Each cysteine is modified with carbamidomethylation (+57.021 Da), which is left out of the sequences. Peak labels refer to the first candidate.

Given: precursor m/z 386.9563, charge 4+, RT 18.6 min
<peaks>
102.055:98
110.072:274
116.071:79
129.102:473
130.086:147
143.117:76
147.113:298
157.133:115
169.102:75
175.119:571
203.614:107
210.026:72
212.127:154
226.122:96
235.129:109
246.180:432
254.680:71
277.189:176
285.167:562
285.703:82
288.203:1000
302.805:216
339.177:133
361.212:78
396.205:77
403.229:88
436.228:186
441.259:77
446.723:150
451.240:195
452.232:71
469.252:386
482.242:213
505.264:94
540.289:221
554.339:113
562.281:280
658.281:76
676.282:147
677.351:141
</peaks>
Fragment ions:
175.119 y1
288.203 y2
403.229 y3
540.289 y4
677.351 y5
339.177 y5^2
446.723 y7^2
482.242 y8^2
285.167 b2
469.252 b4
235.129 b4^2
451.240 b4-H2O
226.122 b4-H2O^2
441.259 a4
110.072 immonium H
Best match: RQPSIASQHHDIR
Match confidence: firm
Modified residues: none; Elemental formula: C64H105N25O20; Monoisotopic mass: 1543.7968 Da; Precursor mass error: -0.4 ppm; Share of listed intensity explained: 53%; Backbone bonds with an ion: 9 of 12; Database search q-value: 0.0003; Order taken from the database: R1-Q2, P3-S4, S7-Q8

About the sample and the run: Species listed for the study: Mus musculus and Rattus norvegicus. The sample was digested using trypsin.